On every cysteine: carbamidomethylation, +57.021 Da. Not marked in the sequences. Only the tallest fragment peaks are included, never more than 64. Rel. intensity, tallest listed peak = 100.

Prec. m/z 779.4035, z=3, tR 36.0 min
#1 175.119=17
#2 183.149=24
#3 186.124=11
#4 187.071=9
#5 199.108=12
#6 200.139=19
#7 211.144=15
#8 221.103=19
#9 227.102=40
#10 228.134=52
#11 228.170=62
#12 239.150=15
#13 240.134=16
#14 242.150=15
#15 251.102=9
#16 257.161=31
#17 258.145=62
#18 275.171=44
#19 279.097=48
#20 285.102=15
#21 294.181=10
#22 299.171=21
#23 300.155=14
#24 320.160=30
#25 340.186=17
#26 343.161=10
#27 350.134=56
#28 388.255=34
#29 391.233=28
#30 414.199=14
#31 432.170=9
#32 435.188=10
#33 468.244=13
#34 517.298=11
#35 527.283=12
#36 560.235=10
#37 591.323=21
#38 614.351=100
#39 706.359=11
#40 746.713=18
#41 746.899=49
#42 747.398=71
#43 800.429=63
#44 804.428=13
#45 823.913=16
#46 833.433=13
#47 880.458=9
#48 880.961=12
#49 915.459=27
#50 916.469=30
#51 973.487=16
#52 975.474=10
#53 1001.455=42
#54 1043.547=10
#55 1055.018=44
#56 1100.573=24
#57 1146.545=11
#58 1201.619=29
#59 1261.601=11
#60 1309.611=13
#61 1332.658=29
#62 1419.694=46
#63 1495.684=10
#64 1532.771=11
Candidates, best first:
  VKYDALNLSMTGKDWPEIQK, confident
Chemical formula: C105H166N26O32S
Precursor mass error: +0.2 ppm
Matched intensity: 70%
Backbone bonds with an ion: 16 of 19
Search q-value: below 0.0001
Peak identities: internal GK at 186.124 | internal DA at 187.071 | internal PE-CO at 199.108 | internal LN-CO at 200.139 | b2-NH3 at 211.144 | internal PE at 227.102 | internal LN at 228.134 | b2 at 228.170 | internal IQ at 242.150 | internal YD-CO at 251.102 | y2-H2O at 257.161 | y2-NH3 at 258.145 | y2 at 275.171 | internal YD at 279.097 | internal ALN at 299.171 | internal DAL at 300.155 | internal PEI at 340.186 | internal YDA at 350.134 | y3 at 388.255 | b3 at 391.233 | internal DALN at 414.199 | internal PEIQ at 468.244 | y4 at 517.298 | y5 at 614.351 | y6 at 800.429 | b7 at 804.428 | y14 2+ at 823.913 | y15 2+ at 880.458 | y15 2+ M+1 at 880.961 | y7 at 915.459 | y7 M+1 at 916.469 | y17 2+ at 973.487 | y8 at 1043.547 | y18 2+ at 1055.018 | y9 at 1100.573 | y10 at 1201.619 | y11 at 1332.658 | y12 at 1419.694 | y13 at 1532.771

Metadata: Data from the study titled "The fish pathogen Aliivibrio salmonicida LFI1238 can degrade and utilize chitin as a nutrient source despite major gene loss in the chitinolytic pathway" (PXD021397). Sampled organism(s): Aliivibrio salmonicida LFI1238. The sample: strain: LFI1238; medium: minimal medium with 1% beta-chitin as sole carbon source; time: mid-exponential phase. Protease for the digest: trypsin. The fragmentation method was HCD, and the measurements were made on Q Exactive.